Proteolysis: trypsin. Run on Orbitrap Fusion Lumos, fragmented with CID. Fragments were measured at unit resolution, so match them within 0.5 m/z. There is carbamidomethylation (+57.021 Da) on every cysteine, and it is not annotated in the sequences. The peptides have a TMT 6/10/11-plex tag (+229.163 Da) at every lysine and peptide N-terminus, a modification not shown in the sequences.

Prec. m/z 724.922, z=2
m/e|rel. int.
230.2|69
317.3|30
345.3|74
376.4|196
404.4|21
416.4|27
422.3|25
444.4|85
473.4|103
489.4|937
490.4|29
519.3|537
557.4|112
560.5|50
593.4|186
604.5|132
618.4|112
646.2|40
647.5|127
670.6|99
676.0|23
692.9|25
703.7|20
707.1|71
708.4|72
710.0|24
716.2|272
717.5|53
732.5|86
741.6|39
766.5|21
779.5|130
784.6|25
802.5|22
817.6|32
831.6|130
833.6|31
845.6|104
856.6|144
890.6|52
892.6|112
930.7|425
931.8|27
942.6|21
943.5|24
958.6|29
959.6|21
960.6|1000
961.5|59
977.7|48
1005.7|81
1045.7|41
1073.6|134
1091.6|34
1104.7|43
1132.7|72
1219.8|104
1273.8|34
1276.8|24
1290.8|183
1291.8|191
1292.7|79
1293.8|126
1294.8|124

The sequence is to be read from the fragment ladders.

The precursor m/z of 724.922 at charge 2+ translates to a neutral mass of 1447.829 Da.

y series, C-terminal residue first, counted from water plus a proton (19.018):
y2 489.4: +470.4 = a mass that would fit K(+229.16) + L/I
y3 604.5: +115.1 = D
y4 717.5: +113.0 = L/I
y5 831.6: +114.1 = N
y6 930.7: +99.1 = V
y8 1132.7: +202.0 = a mass that would fit A + M, or D + S, or T + T
How far from the last y ion to MH+? 316.1 = S with the terminal +229.16

The b ladder begins at 1.007 (a proton) and is read from the N-terminus:
b1 317.3: +316.3 = S with the terminal +229.16
b2 404.4: +87.1 = S
b3 519.3: +114.9 = D
b4 618.4: +99.1 = V
b5 732.5: +114.1 = N
b6 845.6: +113.1 = L/I
b7 960.6: +115.0 = D
b8 1073.6: +113.0 = L/I
Taking water and the last b ion from MH+ leaves 357.2 = K(+229.16)

Matched to SSDVNIDIK, 1447.829 Da calc. The steps do not tell L from I, so the letters chosen there are not shown by the ladders.

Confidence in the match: secure, 99%
Interpreted peaks: 317.3 is b1, 376.4 is y1 or a2, 404.4 is b2, 416.4 is y5++, 489.4 is y2, 490.4 is y2 13C, 519.3 is b3, 604.5 is y3, 618.4 is b4, 716.2 is p-H2O++, 717.5 is y4, 732.5 is b5, 817.6 is a6, 831.6 is y5, 845.6 is b6, 930.7 is y6, 931.8 is y6 13C, 942.6 is b7-H2O, 943.5 is b7-NH3, 960.6 is b7, 961.5 is b7 13C, 1073.6 is b8, 1132.7 is y8